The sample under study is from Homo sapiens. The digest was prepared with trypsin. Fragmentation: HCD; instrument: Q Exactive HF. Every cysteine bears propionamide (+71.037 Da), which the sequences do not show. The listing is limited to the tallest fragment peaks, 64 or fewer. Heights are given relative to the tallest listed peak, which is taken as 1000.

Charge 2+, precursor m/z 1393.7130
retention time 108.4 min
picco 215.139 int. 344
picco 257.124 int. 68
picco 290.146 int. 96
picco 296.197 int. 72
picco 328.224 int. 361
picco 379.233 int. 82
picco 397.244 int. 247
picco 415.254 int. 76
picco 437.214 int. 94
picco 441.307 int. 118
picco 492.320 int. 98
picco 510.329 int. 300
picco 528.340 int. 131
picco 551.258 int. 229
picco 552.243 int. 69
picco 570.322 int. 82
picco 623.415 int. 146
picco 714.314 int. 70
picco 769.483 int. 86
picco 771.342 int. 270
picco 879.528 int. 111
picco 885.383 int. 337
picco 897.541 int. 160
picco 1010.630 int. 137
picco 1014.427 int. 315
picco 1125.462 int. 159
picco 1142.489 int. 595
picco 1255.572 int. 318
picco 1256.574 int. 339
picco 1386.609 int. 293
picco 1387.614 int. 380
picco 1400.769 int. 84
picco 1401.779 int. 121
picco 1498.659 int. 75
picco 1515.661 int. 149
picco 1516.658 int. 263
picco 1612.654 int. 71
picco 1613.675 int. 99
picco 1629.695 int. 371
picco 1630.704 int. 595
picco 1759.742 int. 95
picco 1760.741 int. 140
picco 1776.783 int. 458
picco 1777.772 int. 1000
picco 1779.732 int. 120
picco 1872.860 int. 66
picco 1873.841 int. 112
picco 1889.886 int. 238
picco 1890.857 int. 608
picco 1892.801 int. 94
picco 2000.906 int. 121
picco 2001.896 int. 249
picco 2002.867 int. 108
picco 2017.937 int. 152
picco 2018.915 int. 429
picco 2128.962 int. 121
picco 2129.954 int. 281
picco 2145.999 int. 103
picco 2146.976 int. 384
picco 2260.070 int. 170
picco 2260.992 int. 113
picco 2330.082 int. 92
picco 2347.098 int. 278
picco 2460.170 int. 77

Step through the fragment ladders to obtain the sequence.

A neutral mass of 2785.411 Da follows from the precursor at m/z 1393.7130 with charge 2+.

y ions read from the C-terminal end; the starting point is water plus a proton (19.018):
y2 290.146: +271.128 = a gap that fits D + R (order open)
y3 437.214: +147.068 = F
y4 551.258: +114.044 = N
y5 714.314: +163.056 = Y
y6 771.342: +57.028 = G
y7 885.383: +114.041 = N
y8 1014.427: +129.044 = E
y9 1142.489: +128.062 = Q
y10 1255.572: +113.083 = L/I
y11 1386.609: +131.037 = M
y12 1515.661: +129.052 = E
y13 1629.695: +114.034 = N
y14 1776.783: +147.088 = F
y16 2017.937: +241.154 = a gap that fits L/I + Q (order open)
Taking the last y ion from MH+ leaves 768.48 = an unresolved gap

Reading the b ions from the N-terminus, with a proton (1.007) as the start:
b2 215.139: +214.132 = a gap that fits L/I + T (order open)
b3 328.224: +113.085 = L/I
b4 441.307: +113.083 = L/I
b5 528.340: +87.033 = S
b7 769.483: +241.143 = a gap that fits L/I + Q (order open)
b8 897.541: +128.058 = Q
b9 1010.630: +113.089 = L/I
b 1400.769: +390.139 = an unresolved gap

The steps fix <214.132>LLS<241.143>QLFNEMLQENGYNF<271.128>, where a mass stands for residues that they leave open. L = Leu or Ile.

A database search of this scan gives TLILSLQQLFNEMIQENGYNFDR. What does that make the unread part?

214.132 = TL (calculated 214.132)
241.143 = LQ (calculated 241.143)
271.128 = DR (calculated 271.128)
The peptide's calculated mass is 2785.375 Da.

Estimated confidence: 90%
Peak labels:
m/z 215.139: b2
m/z 257.124: int. QQ
m/z 290.146: y2
m/z 328.224: b3
m/z 437.214: y3
m/z 441.307: b4
m/z 510.329: b5-H2O
m/z 528.340: b5
m/z 551.258: y4
m/z 623.415: b6-H2O
m/z 714.314: y5
m/z 769.483: b7
m/z 771.342: y6
m/z 879.528: b8-H2O
m/z 885.383: y7
m/z 897.541: b8
m/z 1010.630: b9
m/z 1014.427: y8
m/z 1125.462: y9-NH3
m/z 1142.489: y9
m/z 1255.572: y10
m/z 1256.574: y10 13C
m/z 1386.609: y11
m/z 1387.614: y11 13C
m/z 1400.769: b12
m/z 1401.779: b12 13C
m/z 1515.661: y12
m/z 1516.658: y12 13C
m/z 1612.654: y13-NH3
m/z 1629.695: y13
m/z 1630.704: y13 13C
m/z 1759.742: y14-NH3
m/z 1760.741: y14-NH3 13C
m/z 1776.783: y14
m/z 2000.906: y16-NH3
m/z 2001.896: y16-NH3 13C
m/z 2017.937: y16
m/z 2128.962: y17-NH3
m/z 2129.954: y17-NH3 13C